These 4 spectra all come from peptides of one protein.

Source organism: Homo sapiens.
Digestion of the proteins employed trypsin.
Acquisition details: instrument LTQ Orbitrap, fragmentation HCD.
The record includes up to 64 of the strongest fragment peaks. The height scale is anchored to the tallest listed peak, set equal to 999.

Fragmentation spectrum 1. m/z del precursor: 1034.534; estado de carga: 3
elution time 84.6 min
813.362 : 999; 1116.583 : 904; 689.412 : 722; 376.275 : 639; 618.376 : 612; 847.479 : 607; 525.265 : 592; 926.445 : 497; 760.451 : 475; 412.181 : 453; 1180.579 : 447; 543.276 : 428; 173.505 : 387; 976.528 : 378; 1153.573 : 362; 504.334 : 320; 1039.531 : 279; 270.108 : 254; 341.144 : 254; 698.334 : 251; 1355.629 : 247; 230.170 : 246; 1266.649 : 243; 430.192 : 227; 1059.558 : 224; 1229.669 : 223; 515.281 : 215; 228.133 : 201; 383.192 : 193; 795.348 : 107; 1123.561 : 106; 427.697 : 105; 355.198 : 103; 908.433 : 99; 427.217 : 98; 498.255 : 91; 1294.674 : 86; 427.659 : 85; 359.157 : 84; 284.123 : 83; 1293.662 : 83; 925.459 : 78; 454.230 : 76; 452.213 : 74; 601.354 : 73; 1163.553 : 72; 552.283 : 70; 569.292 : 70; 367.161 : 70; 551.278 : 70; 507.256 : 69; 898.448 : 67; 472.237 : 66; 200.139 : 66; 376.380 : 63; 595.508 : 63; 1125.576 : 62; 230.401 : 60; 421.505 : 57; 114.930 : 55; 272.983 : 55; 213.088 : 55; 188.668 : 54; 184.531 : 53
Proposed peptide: AGTEALPDGLSVEDILNLLGM(ox)ESAANQK(tmt) (confidence 99%)
Peak annotations: 376.275 y1, 504.334 y2, 618.376 y3, 689.412 y4, 760.451 y5, 847.479 y6, 976.528 y7, 1123.561 y8, 1180.579 y9, 1293.662 y10, 359.157 b4, 430.192 b5, 543.276 b6, 925.459 b10, 1355.629 b14, 601.354 y3-NH3, 1059.558 y8-CH4SO, 1116.583 y9-CH4SO, 1163.553 y9-NH3, 1229.669 y10-CH4SO, 341.144 b4-H2O, 412.181 b5-H2O, 525.265 b6-H2O, 515.281 a6, 200.139 LN-CO internal, 213.088 PD internal, 228.133 LN internal, 270.108 PDG internal, 383.192 LPDG internal, 569.292 PDGLSV internal, 230.170 cleaved tag, 1294.674 y10+i

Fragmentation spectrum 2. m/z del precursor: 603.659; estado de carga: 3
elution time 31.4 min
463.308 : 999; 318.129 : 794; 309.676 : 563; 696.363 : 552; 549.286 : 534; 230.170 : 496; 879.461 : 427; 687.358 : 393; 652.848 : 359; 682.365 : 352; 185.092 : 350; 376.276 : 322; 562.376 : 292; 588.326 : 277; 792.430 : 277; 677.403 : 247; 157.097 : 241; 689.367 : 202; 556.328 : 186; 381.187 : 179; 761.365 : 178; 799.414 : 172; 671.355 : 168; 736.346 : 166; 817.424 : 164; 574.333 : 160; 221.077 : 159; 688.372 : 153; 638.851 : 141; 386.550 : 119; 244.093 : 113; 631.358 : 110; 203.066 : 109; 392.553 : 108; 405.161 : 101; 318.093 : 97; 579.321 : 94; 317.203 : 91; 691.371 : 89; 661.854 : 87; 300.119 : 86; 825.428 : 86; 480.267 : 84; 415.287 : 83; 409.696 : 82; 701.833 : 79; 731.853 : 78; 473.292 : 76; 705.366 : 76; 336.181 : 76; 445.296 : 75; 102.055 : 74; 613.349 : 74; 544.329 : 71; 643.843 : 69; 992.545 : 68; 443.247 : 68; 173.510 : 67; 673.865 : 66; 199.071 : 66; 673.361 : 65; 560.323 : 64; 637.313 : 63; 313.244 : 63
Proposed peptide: ESK(tmt)DQLSDDVSK(tmt) (confidence 99%)
Peak annotations: 376.276 y1, 463.308 y2, 562.376 y3, 677.403 y4, 792.430 y5, 879.461 y6, 992.545 y7, 689.367 b4, 817.424 b5, 445.296 y2-H2O, 199.071 b2-H2O, 556.328 b3-H2O, 671.355 b4-H2O, 336.181 b4-H2O(2+), 799.414 b5-H2O, 102.055 a1, 318.093 SDD internal, 560.323 SK(tmt)D internal, 230.170 cleaved tag

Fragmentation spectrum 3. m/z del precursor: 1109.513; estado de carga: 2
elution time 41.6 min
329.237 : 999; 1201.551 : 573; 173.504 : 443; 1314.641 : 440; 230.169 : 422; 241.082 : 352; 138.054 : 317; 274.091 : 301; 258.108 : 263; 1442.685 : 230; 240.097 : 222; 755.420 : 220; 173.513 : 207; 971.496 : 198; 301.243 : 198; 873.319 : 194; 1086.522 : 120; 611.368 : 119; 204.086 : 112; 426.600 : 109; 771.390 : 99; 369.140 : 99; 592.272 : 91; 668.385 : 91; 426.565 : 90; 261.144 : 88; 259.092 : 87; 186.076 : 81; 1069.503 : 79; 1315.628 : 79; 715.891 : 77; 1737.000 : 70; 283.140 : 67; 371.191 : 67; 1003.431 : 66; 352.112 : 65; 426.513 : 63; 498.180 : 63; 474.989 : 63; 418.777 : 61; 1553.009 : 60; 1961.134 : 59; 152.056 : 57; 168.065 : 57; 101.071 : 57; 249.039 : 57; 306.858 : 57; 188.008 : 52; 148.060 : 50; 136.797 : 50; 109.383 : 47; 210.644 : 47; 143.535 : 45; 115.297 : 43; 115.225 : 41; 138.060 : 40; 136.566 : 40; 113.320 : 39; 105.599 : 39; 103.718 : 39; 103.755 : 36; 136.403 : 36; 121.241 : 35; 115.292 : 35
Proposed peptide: (tmt)-VPGQGSSEDDLQEEEQIE (confidence 99%)
Peak annotations: 148.060 y1, 261.144 y2, 329.237 b1, 611.368 b4, 668.385 b5, 755.420 b6, 971.496 b8, 1086.522 b9, 1201.551 b10, 1314.641 b11, 1442.685 b12, 371.191 y3-H2O, 1069.503 b9-NH3, 301.243 a1, 283.140 PGQ internal, 101.071 immonium Q, 230.169 cleaved tag

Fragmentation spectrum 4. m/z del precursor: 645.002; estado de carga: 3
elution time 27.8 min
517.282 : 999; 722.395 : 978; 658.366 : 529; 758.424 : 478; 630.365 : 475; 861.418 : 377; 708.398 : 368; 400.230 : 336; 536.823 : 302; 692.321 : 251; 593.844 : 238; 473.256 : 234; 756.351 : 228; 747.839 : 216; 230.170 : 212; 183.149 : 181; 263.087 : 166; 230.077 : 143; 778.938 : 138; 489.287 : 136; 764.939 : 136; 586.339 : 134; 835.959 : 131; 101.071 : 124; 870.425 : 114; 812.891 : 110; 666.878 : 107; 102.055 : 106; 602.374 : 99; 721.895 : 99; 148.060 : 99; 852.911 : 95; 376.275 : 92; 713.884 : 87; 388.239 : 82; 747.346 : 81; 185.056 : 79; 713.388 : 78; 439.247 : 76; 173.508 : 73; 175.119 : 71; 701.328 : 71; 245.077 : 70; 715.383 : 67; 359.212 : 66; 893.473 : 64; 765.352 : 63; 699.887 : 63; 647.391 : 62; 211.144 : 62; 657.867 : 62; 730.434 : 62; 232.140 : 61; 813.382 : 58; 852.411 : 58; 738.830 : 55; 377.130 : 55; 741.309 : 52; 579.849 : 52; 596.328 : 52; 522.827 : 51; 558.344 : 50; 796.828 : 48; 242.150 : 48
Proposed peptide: (tmt)-ENIEK(tmt)NEQINDE (confidence 99%)
Peak annotations: 148.060 y1, 263.087 y2, 377.130 y3, 359.212 b1, 473.256 b2, 586.339 b3, 715.383 b4, 536.823 b5(2+), 593.844 b6(2+), 658.366 b7(2+), 722.395 b8(2+), 778.938 b9(2+), 835.959 b10(2+), 893.473 b11(2+), 245.077 y2-H2O, 713.388 b8-H2O(2+), 713.884 b8-NH3(2+), 558.344 a3, 101.071 immonium Q, 102.055 immonium E, 230.170 cleaved tag

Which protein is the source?
Secretogranin-2 (SCG2, P13521).

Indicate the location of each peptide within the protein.
ENIEKNEQINDE (270-281), ESKDQLSDDVSK (298-309), AGTEALPDGLSVEDILNLLGMESAANQK (422-449), VPGQGSSEDDLQEEEQIE (527-544).

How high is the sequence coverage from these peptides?
Coverage: 70 of 617 residues, 11%.